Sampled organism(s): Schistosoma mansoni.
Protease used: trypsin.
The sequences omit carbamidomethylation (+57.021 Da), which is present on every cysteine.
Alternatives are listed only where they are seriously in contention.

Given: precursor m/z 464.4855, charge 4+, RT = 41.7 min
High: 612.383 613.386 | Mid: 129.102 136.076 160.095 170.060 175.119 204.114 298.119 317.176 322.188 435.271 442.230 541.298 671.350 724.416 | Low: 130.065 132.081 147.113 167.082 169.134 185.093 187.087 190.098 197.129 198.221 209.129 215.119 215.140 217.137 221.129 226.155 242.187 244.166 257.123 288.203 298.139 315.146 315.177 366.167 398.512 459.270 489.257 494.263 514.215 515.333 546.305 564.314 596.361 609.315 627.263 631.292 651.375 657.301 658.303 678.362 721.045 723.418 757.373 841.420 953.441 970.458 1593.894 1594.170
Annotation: y_1 +R 175.119, y_2 +F 322.188, y_3 +L 435.271, y_4 +E 564.314, y_5 +N 678.362, y_6 +Y 841.420, y_7 +E 970.458, b_2 +KP 226.155, b_4 +TD 442.230, b_5 +V 541.298, b_7 +TD 757.373, y_4-18 546.305, y_7-17 953.441, b_2-17 209.129, imm Y 136.076
Peptide: KPTDVTDKEYNELFR
Probability: 0.99
Alternative assignments: none
PTMs: none
Error: -1.6 ppm
Share of listed intensity explained: 27%
Cleavages seen: 11 of 14
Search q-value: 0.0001